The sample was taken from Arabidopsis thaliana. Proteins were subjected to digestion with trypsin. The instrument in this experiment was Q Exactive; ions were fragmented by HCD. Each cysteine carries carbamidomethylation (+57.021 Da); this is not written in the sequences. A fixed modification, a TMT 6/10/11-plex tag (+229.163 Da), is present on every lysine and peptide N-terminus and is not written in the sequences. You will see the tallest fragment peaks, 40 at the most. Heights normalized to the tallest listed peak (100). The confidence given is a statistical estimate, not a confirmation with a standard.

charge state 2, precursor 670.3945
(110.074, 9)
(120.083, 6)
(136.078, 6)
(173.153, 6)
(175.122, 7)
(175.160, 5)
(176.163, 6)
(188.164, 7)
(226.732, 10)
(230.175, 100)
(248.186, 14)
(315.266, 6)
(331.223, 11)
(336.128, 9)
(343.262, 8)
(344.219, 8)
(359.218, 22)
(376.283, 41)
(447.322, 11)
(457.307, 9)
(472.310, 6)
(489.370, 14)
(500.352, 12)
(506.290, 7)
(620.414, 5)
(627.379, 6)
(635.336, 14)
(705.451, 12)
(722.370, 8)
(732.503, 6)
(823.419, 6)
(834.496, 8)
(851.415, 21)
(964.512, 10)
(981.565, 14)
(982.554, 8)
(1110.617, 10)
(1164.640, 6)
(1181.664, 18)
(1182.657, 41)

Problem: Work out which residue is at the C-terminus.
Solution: Lysine, symbol K.

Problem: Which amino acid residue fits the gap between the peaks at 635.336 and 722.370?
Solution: Delta = 87.034; match: serine (S) (residue mass 87.032).

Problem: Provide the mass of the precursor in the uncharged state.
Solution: Neutral mass = 2 × (m/z − 1.00728) = 1338.774 Da.

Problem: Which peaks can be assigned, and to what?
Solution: [(376.28, "y1"), (489.37, "y2"), (705.45, "y4"), (834.50, "y5"), (981.57, "y6"), (359.22, "b1"), (506.29, "b2"), (635.34, "b3"), (722.37, "b4"), (851.42, "b5"), (964.51, "b6"), (344.22, "y4-18(2+)"), (331.22, "a1"), (823.42, "a5"), (120.08, "imm(F)"), (230.18, "cleaved tag"), (982.55, "y6 M+1")]

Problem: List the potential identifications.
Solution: EFESELK
How sure: almost certain, 99%

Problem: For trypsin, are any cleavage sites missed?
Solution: There are none.

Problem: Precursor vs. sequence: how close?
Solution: With a calculated m/z of 670.3791, the error comes to +22.9 ppm.

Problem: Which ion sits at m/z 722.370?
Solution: You are looking at b4 at m/z 722.370, which corresponds to the first 4 residues (EFES), charge 1+.